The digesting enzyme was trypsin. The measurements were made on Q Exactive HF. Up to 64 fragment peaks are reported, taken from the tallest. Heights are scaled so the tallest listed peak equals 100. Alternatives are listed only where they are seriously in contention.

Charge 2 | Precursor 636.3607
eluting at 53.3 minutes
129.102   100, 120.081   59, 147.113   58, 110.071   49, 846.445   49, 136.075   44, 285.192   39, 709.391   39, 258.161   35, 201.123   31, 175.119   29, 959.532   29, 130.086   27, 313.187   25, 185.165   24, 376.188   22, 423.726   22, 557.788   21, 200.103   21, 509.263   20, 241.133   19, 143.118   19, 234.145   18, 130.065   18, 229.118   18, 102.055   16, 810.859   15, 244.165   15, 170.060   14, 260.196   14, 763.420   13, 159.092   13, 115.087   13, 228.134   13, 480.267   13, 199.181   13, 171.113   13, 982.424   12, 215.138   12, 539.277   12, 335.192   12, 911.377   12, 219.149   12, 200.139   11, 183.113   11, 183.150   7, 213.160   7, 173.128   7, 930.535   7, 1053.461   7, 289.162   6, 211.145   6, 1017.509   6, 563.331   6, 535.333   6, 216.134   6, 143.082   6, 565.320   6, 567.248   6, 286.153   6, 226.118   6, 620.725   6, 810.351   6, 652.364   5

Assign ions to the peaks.
immonium H = 110.07, a2 = 115.09, immonium F = 120.08, y1-18 = 129.10, y1-17 = 130.09, b2 = 143.08, y1 = 147.11, b3 = 200.10, y2-18 = 216.13, internal GLG = 228.13, y2 = 234.15, a4 = 285.19, b4 = 313.19, y3 = 335.19, y8^2 = 423.73, y9^2 = 480.27, a6 = 535.33, y5 = 539.28, b6 = 563.33, y11^2 = 565.32, y6 = 652.36, y7 = 709.39, y8 = 846.45, y9 = 959.53

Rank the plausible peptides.
AAGILHGLGFTSK
Posterior probability: 0.99

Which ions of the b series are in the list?
b2, b3, b4 and b6.

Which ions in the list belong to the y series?
y1, y2, y3, y5, y6, y7, y8, y9 and y11.

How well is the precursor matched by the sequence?
Referenced to the computed m/z of 636.3590, the error is +2.7 ppm.

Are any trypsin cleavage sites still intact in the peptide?
Zero missed sites.